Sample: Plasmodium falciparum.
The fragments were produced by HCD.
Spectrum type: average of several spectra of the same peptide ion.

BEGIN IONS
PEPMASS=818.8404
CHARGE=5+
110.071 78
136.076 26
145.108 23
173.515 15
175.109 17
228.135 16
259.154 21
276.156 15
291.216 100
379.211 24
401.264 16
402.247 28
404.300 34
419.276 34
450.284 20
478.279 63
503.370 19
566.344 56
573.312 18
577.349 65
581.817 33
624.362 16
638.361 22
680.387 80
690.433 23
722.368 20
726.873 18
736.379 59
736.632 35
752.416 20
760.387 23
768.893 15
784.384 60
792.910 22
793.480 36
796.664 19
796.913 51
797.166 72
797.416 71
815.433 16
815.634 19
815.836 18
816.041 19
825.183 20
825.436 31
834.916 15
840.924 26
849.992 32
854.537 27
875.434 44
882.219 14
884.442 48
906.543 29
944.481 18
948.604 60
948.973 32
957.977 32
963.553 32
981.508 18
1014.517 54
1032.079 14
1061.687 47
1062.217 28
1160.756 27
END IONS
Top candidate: (+144.10)-NLSNYSQNK(+144.10)DDLSFLHNIYK(+144.10)DIEILNFQK(+144.10) - 99%
Chemical formula: C174[13C]12H289N45[15N]4O54
Explained intensity: 57%
Bonds covered: 19 of 28
Residues the ladder does not order: L2-N4, S6-D10, Y19-D21, I22-E23
Fragment annotation: 110.071 = imm. H, 136.076 = imm. Y, 145.108 = cleaved tag, 228.135 = internal-NI, 259.154 = b1, 291.216 = y1, 401.264 = y2-18, 402.247 = y2-17, 419.276 = y2, 478.279 = internal-LHNI, 566.344 = y3, 573.312 = b4, 680.387 = y4, 722.368 = b16^3, 726.873 = b10^2, 736.379 = b5, 760.387 = b17^3, 784.384 = b11^2, 793.480 = y5, 815.433 = prec-17^5, 815.634 = prec-17^5 13C, 815.836 = prec-17^5 13C2, 816.041 = prec-17^5 13C3, 840.924 = b12^2, 849.992 = y11^2, 875.434 = b13-18^2, 884.442 = b13^2, 948.973 = b14-18^2, 957.977 = b14^2, 963.553 = y13^2, 981.508 = b21^3, 1014.517 = b15^2, 1032.079 = y14^2, 1062.217 = b23^3